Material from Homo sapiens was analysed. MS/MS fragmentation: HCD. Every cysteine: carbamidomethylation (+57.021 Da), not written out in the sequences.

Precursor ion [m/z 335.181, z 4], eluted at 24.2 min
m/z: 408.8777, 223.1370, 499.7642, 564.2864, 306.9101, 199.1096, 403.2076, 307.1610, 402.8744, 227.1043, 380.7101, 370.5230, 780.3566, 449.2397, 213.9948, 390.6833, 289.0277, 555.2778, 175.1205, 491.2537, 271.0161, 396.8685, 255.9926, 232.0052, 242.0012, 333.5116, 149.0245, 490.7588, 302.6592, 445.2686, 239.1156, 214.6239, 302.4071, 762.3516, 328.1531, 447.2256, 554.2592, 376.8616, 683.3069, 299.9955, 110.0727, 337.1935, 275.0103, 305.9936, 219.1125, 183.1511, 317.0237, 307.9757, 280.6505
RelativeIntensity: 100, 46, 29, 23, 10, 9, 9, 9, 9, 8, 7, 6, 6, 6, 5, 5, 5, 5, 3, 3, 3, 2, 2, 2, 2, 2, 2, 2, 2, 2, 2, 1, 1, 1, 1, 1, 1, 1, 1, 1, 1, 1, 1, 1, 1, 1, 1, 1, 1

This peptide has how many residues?
The peptide is 11 residues long.

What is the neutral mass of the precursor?
The value is 1336.695 Da, the product of (m/z − 1.00728) and 4.

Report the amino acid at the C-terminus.
The residue is arginine (R).

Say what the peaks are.
Imm-H: 110.0727
y1: 175.1205
a2: 183.1511
internal-PE-CO: 199.1096
y3-NH3(2+): 214.6239
y3(2+): 223.1370
internal-PE: 227.1043
internal-TH: 239.1156
y4(2+): 280.6505
y10(4+): 306.9101
y10(4+) iso1: 307.1610
internal-PET: 328.1531
y8(3+): 333.5116
y5(2+): 337.1935
y6(2+): 380.7101
y10(3+): 408.8777
y3: 445.2686
b8(2+): 447.2256
y7(2+): 449.2397
y8-H2O(2+): 490.7588
y8-NH3(2+): 491.2537
y8(2+): 499.7642
y9-H2O(2+): 555.2778
y9(2+): 564.2864

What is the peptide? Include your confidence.
LPETHSLDNRR (confidence 99%)